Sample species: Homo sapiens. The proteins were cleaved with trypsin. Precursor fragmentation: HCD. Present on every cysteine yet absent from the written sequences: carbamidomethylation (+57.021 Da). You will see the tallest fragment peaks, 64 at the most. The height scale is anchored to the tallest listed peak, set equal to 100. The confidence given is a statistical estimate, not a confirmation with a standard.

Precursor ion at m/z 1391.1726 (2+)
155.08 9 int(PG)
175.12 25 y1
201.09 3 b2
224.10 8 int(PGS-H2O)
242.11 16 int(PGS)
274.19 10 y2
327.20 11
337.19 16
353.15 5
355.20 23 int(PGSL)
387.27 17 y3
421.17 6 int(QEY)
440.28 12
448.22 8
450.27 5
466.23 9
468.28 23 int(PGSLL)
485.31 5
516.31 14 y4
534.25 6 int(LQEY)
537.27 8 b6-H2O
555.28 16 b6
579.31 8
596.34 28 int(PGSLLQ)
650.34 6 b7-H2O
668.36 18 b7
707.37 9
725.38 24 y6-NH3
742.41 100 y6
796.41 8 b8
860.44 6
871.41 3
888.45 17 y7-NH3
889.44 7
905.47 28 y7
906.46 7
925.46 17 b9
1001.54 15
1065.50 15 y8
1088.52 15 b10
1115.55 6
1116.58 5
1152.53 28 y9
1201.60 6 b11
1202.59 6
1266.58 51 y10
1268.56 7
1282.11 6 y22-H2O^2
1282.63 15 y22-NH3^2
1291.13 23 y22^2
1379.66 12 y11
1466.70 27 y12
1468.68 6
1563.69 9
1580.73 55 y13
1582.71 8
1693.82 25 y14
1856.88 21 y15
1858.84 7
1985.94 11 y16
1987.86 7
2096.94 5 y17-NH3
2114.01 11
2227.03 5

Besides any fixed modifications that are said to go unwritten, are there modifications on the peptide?
No, none.

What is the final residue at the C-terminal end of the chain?
Arginine (R)

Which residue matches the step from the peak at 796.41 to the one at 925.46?
The difference is 129.05, which corresponds to glutamate (E), residue mass 129.04.

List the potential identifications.
AEPGSLLQEYINSINSCYPEEIVR
Estimated probability: 99%